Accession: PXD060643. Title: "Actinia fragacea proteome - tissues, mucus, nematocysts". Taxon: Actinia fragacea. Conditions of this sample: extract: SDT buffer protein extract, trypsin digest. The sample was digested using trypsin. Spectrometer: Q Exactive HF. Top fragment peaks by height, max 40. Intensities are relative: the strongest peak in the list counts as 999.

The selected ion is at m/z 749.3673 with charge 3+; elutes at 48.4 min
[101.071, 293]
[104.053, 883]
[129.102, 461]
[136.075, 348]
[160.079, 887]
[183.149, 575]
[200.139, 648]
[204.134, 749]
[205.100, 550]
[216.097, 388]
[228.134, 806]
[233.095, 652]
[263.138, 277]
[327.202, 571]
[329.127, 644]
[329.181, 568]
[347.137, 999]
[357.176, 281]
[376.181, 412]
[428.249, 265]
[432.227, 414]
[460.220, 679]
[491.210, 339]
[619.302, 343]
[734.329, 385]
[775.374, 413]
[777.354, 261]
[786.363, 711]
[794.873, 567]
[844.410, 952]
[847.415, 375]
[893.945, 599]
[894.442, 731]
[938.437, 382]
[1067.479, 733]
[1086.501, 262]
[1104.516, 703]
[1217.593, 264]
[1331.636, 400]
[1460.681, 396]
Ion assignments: 101.071 (Q immonium) | 104.053 (M immonium) | 129.102 (y1-H2O) | 200.139 (internal NL-CO) | 204.134 (y2) | 205.100 (a2) | 216.097 (internal TN) | 228.134 (internal NL) | 233.095 (b2) | 327.202 (internal NLV) | 329.127 (b3-H2O) | 329.181 (internal TNL) | 347.137 (b3) | 357.176 (internal VQE) | 376.181 (y4) | 428.249 (internal TNLV) | 432.227 (a4) | 460.220 (b4) | 491.210 (y5) | 619.302 (y6) | 734.329 (y7) | 786.363 (y14-NH3(2+)) | 794.873 (y14(2+)) | 844.410 (y15(2+)) | 847.415 (y8) | 893.945 (y16(2+)) | 894.442 (y16(2+) iso1) | 1086.501 (y10-H2O) | 1104.516 (y10) | 1217.593 (y11) | 1331.636 (y12) | 1460.681 (y13)
Sequence: MTNLVVQENIEQLDKDGDGK
Confidence in the match: 99%
Chemical formula: C93H156N26O36S
Precursor error: -4.3 ppm
Intensity explained: 82%
Source protein: Reticulocalbin-3 (LOC116295890, A0A6P8HTJ0)
Protein positions: 191-210